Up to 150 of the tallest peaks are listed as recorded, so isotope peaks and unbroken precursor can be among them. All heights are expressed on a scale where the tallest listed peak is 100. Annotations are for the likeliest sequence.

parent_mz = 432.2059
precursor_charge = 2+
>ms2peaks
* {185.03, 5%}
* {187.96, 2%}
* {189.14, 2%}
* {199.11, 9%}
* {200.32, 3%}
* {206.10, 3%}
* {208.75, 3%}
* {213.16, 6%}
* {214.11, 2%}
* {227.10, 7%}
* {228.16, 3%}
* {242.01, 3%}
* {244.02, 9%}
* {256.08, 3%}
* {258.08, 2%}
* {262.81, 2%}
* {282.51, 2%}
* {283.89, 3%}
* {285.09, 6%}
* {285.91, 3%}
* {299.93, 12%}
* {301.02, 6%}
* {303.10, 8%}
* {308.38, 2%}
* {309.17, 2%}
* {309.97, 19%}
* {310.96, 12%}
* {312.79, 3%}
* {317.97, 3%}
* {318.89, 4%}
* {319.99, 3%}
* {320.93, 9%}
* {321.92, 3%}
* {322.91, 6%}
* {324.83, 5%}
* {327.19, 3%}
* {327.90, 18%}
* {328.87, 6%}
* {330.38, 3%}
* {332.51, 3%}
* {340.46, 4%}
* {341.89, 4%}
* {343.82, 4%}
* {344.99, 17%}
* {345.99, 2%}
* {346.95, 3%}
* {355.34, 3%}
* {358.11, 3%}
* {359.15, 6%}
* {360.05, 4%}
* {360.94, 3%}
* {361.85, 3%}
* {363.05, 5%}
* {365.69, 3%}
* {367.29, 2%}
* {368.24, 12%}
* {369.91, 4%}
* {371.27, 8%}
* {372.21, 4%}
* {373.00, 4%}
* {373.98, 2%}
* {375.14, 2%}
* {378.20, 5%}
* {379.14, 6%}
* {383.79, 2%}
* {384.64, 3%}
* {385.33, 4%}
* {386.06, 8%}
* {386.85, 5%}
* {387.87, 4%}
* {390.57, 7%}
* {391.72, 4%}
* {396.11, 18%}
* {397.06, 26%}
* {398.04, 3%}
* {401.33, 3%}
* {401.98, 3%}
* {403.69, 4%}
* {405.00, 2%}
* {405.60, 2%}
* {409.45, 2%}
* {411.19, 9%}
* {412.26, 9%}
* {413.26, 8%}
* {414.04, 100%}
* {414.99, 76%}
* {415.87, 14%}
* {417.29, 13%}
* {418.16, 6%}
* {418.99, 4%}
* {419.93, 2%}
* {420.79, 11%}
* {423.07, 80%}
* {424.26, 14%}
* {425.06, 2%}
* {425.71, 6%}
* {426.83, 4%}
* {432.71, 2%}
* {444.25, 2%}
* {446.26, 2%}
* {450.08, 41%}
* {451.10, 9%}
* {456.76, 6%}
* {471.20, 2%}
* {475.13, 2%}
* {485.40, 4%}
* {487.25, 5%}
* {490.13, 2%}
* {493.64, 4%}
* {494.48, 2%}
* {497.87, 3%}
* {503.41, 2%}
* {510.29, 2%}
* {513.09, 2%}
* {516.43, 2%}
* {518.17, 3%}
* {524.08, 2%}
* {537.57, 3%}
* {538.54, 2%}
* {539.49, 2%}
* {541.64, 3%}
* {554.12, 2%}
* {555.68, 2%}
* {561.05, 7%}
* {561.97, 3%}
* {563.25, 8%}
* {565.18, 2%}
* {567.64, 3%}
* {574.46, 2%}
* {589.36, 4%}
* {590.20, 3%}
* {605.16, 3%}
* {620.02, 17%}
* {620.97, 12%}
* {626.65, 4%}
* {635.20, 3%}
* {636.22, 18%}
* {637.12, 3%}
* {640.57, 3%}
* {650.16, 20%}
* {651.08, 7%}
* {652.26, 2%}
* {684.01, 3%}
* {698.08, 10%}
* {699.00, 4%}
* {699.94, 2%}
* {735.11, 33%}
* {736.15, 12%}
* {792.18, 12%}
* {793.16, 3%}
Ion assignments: b3 = 244.02, y6 2+ = 368.24, b5 = 414.04, prec-H2O 2+ = 423.07, y3 = 450.08, y3 M+1 = 451.10, b6 = 561.05, b6 M+1 = 561.97, y4 = 563.25, y5 = 620.02, b7 = 698.08, b7 M+1 = 699.00, y6 = 735.11, y6 M+1 = 736.15, y7 = 792.18, y7 M+1 = 793.16
Best hit: AGDGLFHF (99%)
Intensity explained: 33%; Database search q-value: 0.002; Protein match: inorganic diphosphatase (KP509_30G003600, A0A8T2R073); Protein positions: 95-102; Taxon: Ceratopteris richardii; Observed mass: 862.397 Da; Termini: one end was not made by the enzyme; Order not shown by the fragments: none

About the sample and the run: Biological source: Ceratopteris richardii. Frozen fronds powdered, extracted in Tris/NaCl/NP40 buffer, fractionated by SEC (BioSep SEC-s4000), SP3 bead digestion with trypsin, C18 desalting, Orbitrap Fusion data-dependent CID, 75 min gradient. Enzyme: trypsin. Acquisition instrument: Orbitrap Fusion. Fragment m/z values are accurate only to about 0.5.